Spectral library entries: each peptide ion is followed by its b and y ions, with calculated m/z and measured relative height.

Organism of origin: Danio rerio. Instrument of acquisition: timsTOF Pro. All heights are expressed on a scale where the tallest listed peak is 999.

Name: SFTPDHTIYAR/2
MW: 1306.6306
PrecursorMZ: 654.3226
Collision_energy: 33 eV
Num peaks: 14
235.108 655 b2
246.156 737 y2
336.155 917 b3
409.219 344 y3
433.208 213 b4
522.303 639 y4
548.235 213 b5
623.351 999 y5
685.294 360 b6
760.410 590 y6
786.342 393 b7
875.437 360 y7
972.490 770 y8
1073.537 147 y9

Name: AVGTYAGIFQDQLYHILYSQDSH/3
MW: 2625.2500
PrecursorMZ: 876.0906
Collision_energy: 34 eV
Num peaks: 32
329.182 606 b4
358.136 146 y3
481.733 640 y8^2
486.194 314 y4
492.245 517 b5
563.282 314 b6
573.226 573 y5
620.304 101 b7
631.794 438 y10^2
733.388 629 b8
736.290 112 y6
752.365 606 y12^2
809.878 348 y13^2
832.907 270 b15^2
849.374 281 y7
873.908 404 y14^2
880.456 135 b9
889.449 438 b16^2
945.991 404 b17^2
947.442 618 y15^2
962.458 112 y8
1003.984 427 y16^2
1027.523 213 b18^2
1032.495 696 y17^2
1068.013 999 y18^2
1099.517 471 y9
1123.542 270 b11
1149.545 786 y19^2
1192.582 236 b21^2
1228.579 326 y21^2
1262.580 505 y10
1364.684 123 b13

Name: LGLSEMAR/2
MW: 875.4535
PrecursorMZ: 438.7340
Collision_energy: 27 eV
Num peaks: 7
246.156 212 y2
371.229 444 b4
377.197 726 y3
506.239 999 y4
593.271 394 y5
706.355 696 y6
763.377 767 y7

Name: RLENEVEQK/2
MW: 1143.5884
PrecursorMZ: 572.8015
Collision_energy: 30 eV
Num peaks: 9
275.171 633 y2
399.235 259 b3
404.214 428 y3
503.282 562 y4
513.278 277 b4
642.321 999 b5
741.389 580 b6
870.432 303 b7
998.490 384 b8

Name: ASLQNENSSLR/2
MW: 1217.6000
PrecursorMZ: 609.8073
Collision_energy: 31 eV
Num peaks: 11
272.160 522 b3
375.235 688 y3
462.267 999 y4
514.262 255 b5
576.310 833 y5
705.353 100 y6
757.348 278 b7
819.396 100 y7
844.380 533 b8
931.412 233 b9
947.454 411 y8

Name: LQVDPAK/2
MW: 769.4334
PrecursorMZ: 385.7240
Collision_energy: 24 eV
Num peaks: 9
218.150 162 y2
242.150 75 b2
315.203 999 y3
341.218 31 b3
430.230 259 y4
456.245 150 b4
529.298 500 y5
624.335 34 b6
657.357 446 y6

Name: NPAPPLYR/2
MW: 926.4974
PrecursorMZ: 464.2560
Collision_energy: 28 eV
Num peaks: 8
212.103 102 b2
283.140 58 b3
338.182 52 y2
451.266 127 y3
548.319 247 y4
645.372 999 y5
716.409 211 y6
813.462 91 y7

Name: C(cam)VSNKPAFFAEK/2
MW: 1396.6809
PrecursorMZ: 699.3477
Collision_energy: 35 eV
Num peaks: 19
260.106 490 b2
276.155 745 y2
347.138 990 b3
347.193 500 y3
461.181 318 b4
494.261 799 y4
589.276 736 b5
641.329 500 y5
686.329 173 b6
712.366 209 y6
757.366 218 b7
809.419 999 y7
904.435 209 b8
937.514 182 y8
1051.503 327 b9
1051.557 91 y9
1122.540 182 b10
1138.589 509 y10
1251.583 100 b11

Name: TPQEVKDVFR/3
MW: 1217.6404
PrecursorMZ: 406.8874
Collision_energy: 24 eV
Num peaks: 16
322.187 323 y2
327.166 176 b3
332.692 301 y5^2
382.227 470 y6^2
421.256 999 y3
446.748 338 y7^2
456.209 147 b4
510.777 639 y8^2
536.283 911 y4
555.277 66 b5
559.304 632 y9^2
664.378 757 y5
763.446 257 y6
798.399 198 b7
892.489 250 y7
1020.547 191 y8

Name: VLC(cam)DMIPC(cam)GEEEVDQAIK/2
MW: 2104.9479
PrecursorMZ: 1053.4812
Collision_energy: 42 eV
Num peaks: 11
331.234 155 y3
373.190 407 b3
488.217 385 b4
619.258 466 b5
673.388 451 y6
732.342 999 b6
931.473 170 y8
1046.447 104 b9
1060.516 385 y9
1117.537 207 y10
1374.621 200 y12

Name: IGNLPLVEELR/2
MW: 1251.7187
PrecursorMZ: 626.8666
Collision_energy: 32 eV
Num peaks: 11
285.156 736 b3
288.203 999 y2
398.240 484 b4
417.246 116 y3
546.288 389 y4
645.357 862 y5
707.445 231 b7
758.441 284 y6
855.493 820 y7
968.578 95 y8
1139.642 389 y10

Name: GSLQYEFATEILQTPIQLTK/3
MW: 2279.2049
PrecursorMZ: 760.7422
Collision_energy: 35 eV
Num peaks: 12
350.224 471 y6^2
386.203 96 b4
400.747 692 y7^2
577.861 192 y10^2
602.387 173 y5
678.309 221 b6
699.440 999 y6
800.488 202 y7
825.378 86 b7
896.415 221 b8
928.546 221 y8
1041.630 259 y9

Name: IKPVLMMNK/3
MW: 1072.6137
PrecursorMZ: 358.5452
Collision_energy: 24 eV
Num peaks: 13
242.186 170 b2
261.156 843 y2
262.122 78 y4^2
339.239 205 b3
392.196 645 y3
416.725 446 y7^2
438.307 652 b4
480.772 156 y8^2
523.237 999 y4
551.392 64 b5
636.321 269 y5
682.432 78 b6
832.442 71 y7